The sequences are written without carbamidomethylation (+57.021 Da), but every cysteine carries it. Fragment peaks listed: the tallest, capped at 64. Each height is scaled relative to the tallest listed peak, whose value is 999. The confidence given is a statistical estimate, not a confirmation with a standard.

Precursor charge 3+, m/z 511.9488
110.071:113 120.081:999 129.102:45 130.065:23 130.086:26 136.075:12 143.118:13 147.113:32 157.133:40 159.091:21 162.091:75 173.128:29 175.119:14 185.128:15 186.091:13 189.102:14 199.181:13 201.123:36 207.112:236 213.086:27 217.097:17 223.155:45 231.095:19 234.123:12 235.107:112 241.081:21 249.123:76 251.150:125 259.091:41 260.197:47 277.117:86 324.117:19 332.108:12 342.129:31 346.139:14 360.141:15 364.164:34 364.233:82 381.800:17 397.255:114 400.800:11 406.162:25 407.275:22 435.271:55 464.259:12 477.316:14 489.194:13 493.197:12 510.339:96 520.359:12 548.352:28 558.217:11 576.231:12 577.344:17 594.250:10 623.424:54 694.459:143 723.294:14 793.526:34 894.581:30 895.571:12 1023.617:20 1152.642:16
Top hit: FSFEETVAILHLK
Match confidence: 99%
Modified residues: none; Chemical formula: C73H112N16O20; Matched intensity: 87%; Source protein: Late-embryogenesis abundant protein 2 (LEA-2, C6T750); Species: Glycine max
Explained peaks:
110.071 113 Imm-H
120.081 999 Imm-F
129.102 45 y1-H2O
130.065 23 ?
130.086 26 y1-NH3
136.075 12 ?
143.118 13 ?
147.113 32 y1
157.133 40 AI-CO internal
159.091 21 ?
162.091 75 ?
173.128 29 TV-CO internal
175.119 14 ?
185.128 15 AI internal
186.091 13 ?
189.102 14 ?
199.181 13 ?
201.123 36 TV internal
207.112 236 a2
213.086 27 ET-H2O internal
217.097 17 b2-H2O
223.155 45 LH-CO internal
231.095 19 ET internal
234.123 12 ?
235.107 112 b2
241.081 21 EE-H2O internal
249.123 76 FE-CO internal
251.150 125 LH internal
259.091 41 EE internal
260.197 47 y2
277.117 86 FE internal
324.117 19 ?
332.108 12 ?
342.129 31 EET-H2O internal
346.139 14 ?
360.141 15 EET internal
364.164 34 b3-H2O
364.233 82 ILH internal
381.800 17 ?
397.255 114 y3
400.800 11 ?
406.162 25 FEE internal
407.275 22 ?
435.271 55 AILH internal
464.259 12 ?
477.316 14 ILHL internal
489.194 13 ?
493.197 12 ?
510.339 96 y4
520.359 12 ?
548.352 28 ?
558.217 11 ?
576.231 12 ?
577.344 17 ?
594.250 10 ?
623.424 54 y5
694.459 143 y6
723.294 14 b6-H2O
793.526 34 y7
894.581 30 y8
895.571 12 ?
1023.617 20 y9
1152.642 16 ?

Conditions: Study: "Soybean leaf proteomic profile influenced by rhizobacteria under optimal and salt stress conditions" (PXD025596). Origin (species): Glycine max. Conditions of this sample: material: leaf; setting: growth chamber, vermiculite; time: 28 days after planting. Cleavage enzyme: trypsin. MS/MS acquired on Q Exactive HF.